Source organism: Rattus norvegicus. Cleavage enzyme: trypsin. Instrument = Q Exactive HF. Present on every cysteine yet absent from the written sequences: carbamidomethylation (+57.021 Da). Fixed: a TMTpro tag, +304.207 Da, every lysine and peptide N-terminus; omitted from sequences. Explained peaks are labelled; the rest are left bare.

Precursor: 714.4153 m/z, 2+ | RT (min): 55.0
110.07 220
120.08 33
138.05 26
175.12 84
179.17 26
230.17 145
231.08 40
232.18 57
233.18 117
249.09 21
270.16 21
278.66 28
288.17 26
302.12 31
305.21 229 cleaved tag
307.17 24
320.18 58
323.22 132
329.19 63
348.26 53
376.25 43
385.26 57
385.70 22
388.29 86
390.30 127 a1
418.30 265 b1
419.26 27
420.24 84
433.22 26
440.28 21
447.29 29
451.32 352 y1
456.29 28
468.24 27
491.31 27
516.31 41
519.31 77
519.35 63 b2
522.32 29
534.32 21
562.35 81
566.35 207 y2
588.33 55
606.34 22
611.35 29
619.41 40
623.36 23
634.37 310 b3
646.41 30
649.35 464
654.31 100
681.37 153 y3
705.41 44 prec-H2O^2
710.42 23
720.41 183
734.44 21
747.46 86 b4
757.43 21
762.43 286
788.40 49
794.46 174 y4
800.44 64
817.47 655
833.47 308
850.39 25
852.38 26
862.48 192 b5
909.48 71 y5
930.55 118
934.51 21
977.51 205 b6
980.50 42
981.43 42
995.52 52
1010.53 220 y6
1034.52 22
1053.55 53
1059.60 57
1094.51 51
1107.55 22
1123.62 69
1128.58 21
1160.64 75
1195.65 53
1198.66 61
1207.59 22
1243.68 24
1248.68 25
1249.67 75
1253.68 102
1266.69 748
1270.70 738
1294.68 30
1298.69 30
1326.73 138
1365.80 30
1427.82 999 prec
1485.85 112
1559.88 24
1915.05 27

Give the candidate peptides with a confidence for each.
ITDIDDK
P(correct): 99%

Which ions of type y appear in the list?
y1, y2, y3, y4, y5 and y6.

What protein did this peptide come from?
Cysteine--tRNA ligase, cytoplasmic (Cars1, A6HYC6), residues 178 to 184 (other genes whose proteins hold it: 2).